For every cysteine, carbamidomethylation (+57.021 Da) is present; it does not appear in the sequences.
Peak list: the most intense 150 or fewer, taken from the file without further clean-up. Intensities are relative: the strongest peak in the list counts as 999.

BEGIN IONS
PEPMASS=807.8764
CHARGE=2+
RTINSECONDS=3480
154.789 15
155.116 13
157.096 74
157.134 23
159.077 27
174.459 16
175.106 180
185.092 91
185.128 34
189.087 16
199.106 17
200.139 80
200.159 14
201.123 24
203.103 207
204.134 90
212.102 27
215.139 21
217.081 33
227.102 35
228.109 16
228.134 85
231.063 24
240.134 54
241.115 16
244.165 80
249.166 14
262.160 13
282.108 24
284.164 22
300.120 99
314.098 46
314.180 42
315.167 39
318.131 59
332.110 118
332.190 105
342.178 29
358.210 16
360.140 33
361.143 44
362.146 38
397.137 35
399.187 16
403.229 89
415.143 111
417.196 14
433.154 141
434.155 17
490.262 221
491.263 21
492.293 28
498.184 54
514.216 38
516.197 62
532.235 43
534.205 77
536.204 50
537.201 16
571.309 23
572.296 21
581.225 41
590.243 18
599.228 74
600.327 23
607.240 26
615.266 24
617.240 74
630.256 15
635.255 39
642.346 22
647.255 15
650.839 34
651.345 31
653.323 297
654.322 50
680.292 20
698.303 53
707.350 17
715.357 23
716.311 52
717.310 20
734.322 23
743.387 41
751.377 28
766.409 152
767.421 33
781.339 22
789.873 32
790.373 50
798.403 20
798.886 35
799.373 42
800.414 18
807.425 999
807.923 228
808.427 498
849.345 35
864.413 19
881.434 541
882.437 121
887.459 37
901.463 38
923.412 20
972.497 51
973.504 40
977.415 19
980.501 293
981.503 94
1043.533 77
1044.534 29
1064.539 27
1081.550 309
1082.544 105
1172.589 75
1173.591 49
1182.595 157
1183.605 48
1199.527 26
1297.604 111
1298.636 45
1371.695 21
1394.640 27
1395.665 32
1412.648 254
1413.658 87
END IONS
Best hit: TTDDTTVDIYSAQGK
Certainty: 99%
Monoisotopic mass: 1613.7421 Da; Precursor error: -2.4 ppm; Share of listed intensity explained: 52%; Cleavages seen: 12 of 14; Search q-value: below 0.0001; Neutral mass: 1613.738 Da; Order not fixed by the main ion series: G14-K15
Explained peaks:
int. SA	159.08
a2	175.11
b2-H2O	185.09
int. TD-CO	189.09
int. TV	201.12
b2	203.10
y2	204.13
int. TD	217.08
int. DD	231.06
b3-H2O	300.12
int. TDD-H2O	314.10
y3-H2O	314.18
y3-NH3	315.17
b3	318.13
int. TDD	332.11
y3	332.19
y4	403.23
b4-H2O	415.14
int. DTTV	417.20
b4	433.15
b4 M+1	434.16
y5	490.26
y5 M+1	491.26
b5-H2O	516.20
b5	534.21
b6-H2O	617.24
b6	635.26
y6	653.32
y6 M+1	654.32
b7-H2O	716.31
b7-H2O M+1	717.31
b7	734.32
y7	766.41
b8	849.35
y8-NH3	864.41
y8	881.43
y8 M+1	882.44
y9	980.50
y9 M+1	981.50
y10	1081.55
y10 M+1	1082.54
y11	1182.60
y11 M+1	1183.61
y13-H2O	1394.64
y13	1412.65
y13 M+1	1413.66

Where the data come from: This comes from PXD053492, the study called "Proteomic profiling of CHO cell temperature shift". The sample analysed here came from Cricetulus griseus. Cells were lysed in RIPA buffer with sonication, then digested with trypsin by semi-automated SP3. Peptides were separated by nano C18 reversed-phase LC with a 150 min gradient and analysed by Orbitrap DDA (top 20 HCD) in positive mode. Sample details: strain: CHO-K1 (monoclonal antibody producing); material: cells; medium: SFM-II; treatment: 37 °C (no shift). Enzyme: trypsin. Instrument and fragmentation method: Orbitrap Eclipse, HCD.